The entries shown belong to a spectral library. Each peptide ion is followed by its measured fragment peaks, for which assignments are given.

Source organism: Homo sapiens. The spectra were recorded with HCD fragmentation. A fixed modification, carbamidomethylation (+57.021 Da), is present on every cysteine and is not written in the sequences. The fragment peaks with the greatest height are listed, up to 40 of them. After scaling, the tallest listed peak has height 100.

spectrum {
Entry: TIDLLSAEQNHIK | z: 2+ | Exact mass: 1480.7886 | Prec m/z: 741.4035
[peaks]
    101.0713 [13] = Imm-Q
    110.0715 [36] = Imm-H
    120.0808 [24]
    129.1022 [18] = y1-H2O+
    136.0755 [30]
    147.1128 [19] = y1+
    173.1285 [13] = LS-CO internal
    175.1190 [21]
    187.1441 [100] = a2+
    197.1284 [13] = b2-H2O+
    199.1801 [8]
    201.1230 [22] = LS internal
    215.1389 [46] = b2+
    229.1180 [25] = ID internal
    249.0987 [19]
    267.1094 [30]
    301.1293 [24]
    330.1663 [100] = b3+
    372.2253 [26]
    396.1316 [19]
    400.1971 [17]
    415.2567 [8] = a4+
    425.2393 [14] = b4-H2O+
    443.2478 [23] = b4+
    459.2556 [14]
    509.2162 [17]
    527.2248 [8]
    622.3121 [9]
    693.2778 [18]
    730.4049 [19]
    733.3697 [17]
    768.3950 [17] = y6+
    780.3578 [15]
    839.4418 [26] = y7+
    843.4893 [20]
    926.4746 [69] = y8+
    956.5685 [13]
    1039.5529 [33] = y9+
    1152.6381 [14] = y10+
    1267.6393 [31]
}
Match confidence: 0.99

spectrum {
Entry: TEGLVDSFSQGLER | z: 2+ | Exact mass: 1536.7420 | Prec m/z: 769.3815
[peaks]
    120.0817 [5] = Imm-F
    140.0714 [12]
    143.1187 [12] = GL-CO internal
    168.0663 [7]
    171.1137 [9] = GL internal
    175.1199 [17] = y1+
    183.1136 [4]
    185.0930 [7]
    187.0723 [6] = EG internal
    201.1246 [4]
    203.1037 [33] = a2+
    213.0880 [5] = b2-H2O+
    231.0986 [55] = b2+
    254.1515 [4]
    270.1099 [14] = b3-H2O+
    270.1811 [4] = GLV internal
    288.1204 [85] = b3+
    300.1570 [5] = EGL internal
    304.1635 [6] = y2+
    339.2045 [4]
    353.2201 [5]
    355.2001 [5]
    373.2104 [27] = a4+
    380.1484 [5]
    383.1946 [12] = b4-H2O+
    401.2046 [15] = b4+
    474.2697 [18] = y4+
    482.2651 [6] = b5-H2O+
    585.3062 [4] = y5-NH3+
    602.3287 [9] = y5+
    689.3608 [40] = y6+
    836.4297 [24] = y7+
    923.4626 [63] = y8+
    1020.4788 [8] = y9-H2O+
    1021.4680 [8] = y9-NH3+
    1038.4905 [100] = y9+
    1119.5466 [4] = y10-H2O+
    1137.5586 [54] = y10+
    1250.6368 [4] = y11+
    1307.6650 [19] = y12+
}
Match confidence: 0.99

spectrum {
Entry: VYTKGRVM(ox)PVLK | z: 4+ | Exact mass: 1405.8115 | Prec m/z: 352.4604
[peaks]
    110.0715 [10]
    129.1025 [35] = y1-H2O+
    130.0865 [18] = y1-NH3+
    136.0758 [47] = Imm-Y
    147.1129 [21] = y1+
    155.1175 [4]
    156.0768 [100]
    166.0863 [50]
    169.1335 [16] = PV-CO internal
    192.1025 [8]
    197.1285 [15] = PV internal
    230.0838 [9]
    235.1441 [6] = a2+
    237.1238 [8]
    242.1848 [2] = y2-H2O+
    247.1107 [11] = VM(ox) internal
    255.1458 [10]
    260.1967 [21] = y2+
    265.1261 [5]
    310.2129 [6] = PVL internal
    319.7156 [6]
    334.1870 [4]
    378.7302 [4]
    382.2331 [4] = y10+++
    415.2563 [8]
    426.7219 [4]
    429.2551 [7]
    436.5884 [17] = y11+++
    443.2454 [4]
    456.3180 [43] = y4+
    458.2756 [10] = y8++
    476.2572 [5] = b8++
    490.3241 [6] = y9-CH4SO++
    510.7884 [9]
    522.3260 [13] = y9++
    524.7833 [6] = b9++
    540.8499 [7] = y10-CH4SO++
    572.8452 [14] = y10++
    603.3562 [8] = y5+
    689.3718 [2]
}
Match confidence: 0.99